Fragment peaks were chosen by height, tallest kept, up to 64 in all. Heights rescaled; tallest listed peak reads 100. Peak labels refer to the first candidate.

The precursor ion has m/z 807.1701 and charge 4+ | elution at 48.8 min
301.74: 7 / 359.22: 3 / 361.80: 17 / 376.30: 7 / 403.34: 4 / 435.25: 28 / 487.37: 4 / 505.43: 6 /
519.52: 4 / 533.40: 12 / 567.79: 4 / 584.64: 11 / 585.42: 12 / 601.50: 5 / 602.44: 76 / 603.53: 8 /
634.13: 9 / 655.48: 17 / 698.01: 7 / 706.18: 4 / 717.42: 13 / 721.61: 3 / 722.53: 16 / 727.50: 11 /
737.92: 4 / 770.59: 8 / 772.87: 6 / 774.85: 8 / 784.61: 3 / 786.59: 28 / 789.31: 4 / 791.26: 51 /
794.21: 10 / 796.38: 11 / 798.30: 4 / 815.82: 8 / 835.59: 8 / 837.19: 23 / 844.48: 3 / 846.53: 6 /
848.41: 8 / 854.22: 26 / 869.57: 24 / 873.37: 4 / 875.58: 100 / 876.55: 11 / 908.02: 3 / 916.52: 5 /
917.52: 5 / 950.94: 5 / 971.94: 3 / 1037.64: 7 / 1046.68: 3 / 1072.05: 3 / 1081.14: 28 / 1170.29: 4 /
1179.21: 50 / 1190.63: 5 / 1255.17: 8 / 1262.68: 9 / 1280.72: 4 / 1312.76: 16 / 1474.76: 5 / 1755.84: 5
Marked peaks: 376.30 is y1, 505.43 is y2, 602.44 is y3, 301.74 is y3(2+), 717.42 is y4, 846.53 is y5, 1046.68 is y7, 1262.68 is y9, 1474.76 is y11, 737.92 is y11(2+), 1081.14 is y15(2+), 1179.21 is y17(2+), 786.59 is y17(3+), 585.42 is b3, 722.53 is b4, 361.80 is b4(2+), 869.57 is b5, 435.25 is b5(2+), 533.40 is b7(2+), 634.13 is b9(2+), 698.01 is b10(2+), 655.48 is b13(3+), 727.50 is b15(3+), 770.59 is b16(3+), 1190.63 is b17(2+), 794.21 is b17(3+), 1255.17 is b18(2+), 837.19 is b18(3+), 1312.76 is b19(2+), 875.58 is b19(3+), 487.37 is y2-18, 1072.05 is y15-18(2+), 1170.29 is y17-18(2+), 603.53 is y3 M+1
Likeliest peptide: (+229.16)-ILEHM(+15.99)PVSNQK(+229.16)PDTDEAEDPEK(+229.16) (firm, 99%)
Modifications: a TMT 6/10/11-plex tag on the N-terminus, oxidation on M5, a TMT 6/10/11-plex tag on K11 and a TMT 6/10/11-plex tag on K22; Chemical formula: C130[13C]12H228N31[15N]3O48S; Theoretical neutral mass: 3224.6480 Da; Share of listed intensity explained: 72%; Cleavages seen: 15 of 21; Protein's organism: Homo sapiens; Precursor neutral mass: 3224.651 Da

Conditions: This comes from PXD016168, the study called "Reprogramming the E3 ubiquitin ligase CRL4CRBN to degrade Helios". The sample was taken from Homo sapiens. Sample details: run type: fraction series; strain: Jurkat; material: cells; health: T-cell acute lymphoblastic leukemia cell line; time: 4 hours; tmt channels: vehicle (DMSO) x3, ALV1 1 µM, ALV2 1 µM; fraction: 11. The protease here was trypsin. These are CID spectra acquired on Orbitrap Fusion Lumos. Fragments were measured at unit resolution, so match them within 0.5 m/z.